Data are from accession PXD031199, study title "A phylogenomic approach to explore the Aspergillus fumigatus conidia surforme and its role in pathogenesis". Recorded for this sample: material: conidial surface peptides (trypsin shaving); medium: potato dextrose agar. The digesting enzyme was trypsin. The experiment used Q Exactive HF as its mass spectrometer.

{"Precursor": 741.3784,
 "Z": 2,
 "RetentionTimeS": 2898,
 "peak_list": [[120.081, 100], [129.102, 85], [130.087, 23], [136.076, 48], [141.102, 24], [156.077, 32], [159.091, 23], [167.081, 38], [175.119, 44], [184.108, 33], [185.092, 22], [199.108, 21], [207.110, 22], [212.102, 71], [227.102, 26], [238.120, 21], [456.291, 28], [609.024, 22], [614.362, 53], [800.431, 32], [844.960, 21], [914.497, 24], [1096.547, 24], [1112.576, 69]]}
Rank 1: GTPNPTNWGTPLAR
How sure: 0.90
Next best: none in contention
Theoretical neutral mass: 1480.7423 Da | Precursor mass error: -0.0 ppm | Matched intensity: 33% | Cleavages seen: 6 of 13 | Source protein: endo-1,3(4)-beta-glucanase (CNMCM8927_006695, A0AAN5YWW8) | Protein positions: 231-244 | Order taken from the database: G1-N4, P5-T6, G9-T10, P11-A13
Identified fragments: 175.119: y1+, 456.291: y4+, 614.362: y6+, 800.431: y7+, 914.497: y8+, 1112.576: y10+, 238.120: b3-H2O+, 159.091: Imm-W